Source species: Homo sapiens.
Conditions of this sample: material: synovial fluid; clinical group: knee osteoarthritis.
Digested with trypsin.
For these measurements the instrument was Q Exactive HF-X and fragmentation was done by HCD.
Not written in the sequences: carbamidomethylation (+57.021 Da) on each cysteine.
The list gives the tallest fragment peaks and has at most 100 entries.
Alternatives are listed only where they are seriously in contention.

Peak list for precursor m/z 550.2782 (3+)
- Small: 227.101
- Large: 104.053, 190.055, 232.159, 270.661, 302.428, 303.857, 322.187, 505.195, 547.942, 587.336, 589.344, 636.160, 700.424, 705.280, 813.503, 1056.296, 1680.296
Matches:
1. M[Oxidation]EEVEAMLLPETLK, probability 0.90
Mods: oxidation on M1
Calculated monoisotopic mass: 1647.8099 Da
Error: +1.7 ppm
Intensity explained: 51%
Cleavages seen: 5 of 13
Organism: Homo sapiens
Observed mass: 1647.813 Da
Order not fixed by the main ion series: M1-V4, E5-A6, P10-K14
Peak annotations:
* 587.336 = y5
* 700.424 = y6
* 813.503 = y7
* 505.195 = b4
* 705.280 = b6
* 227.101 = int(PE)
* 104.053 = imm M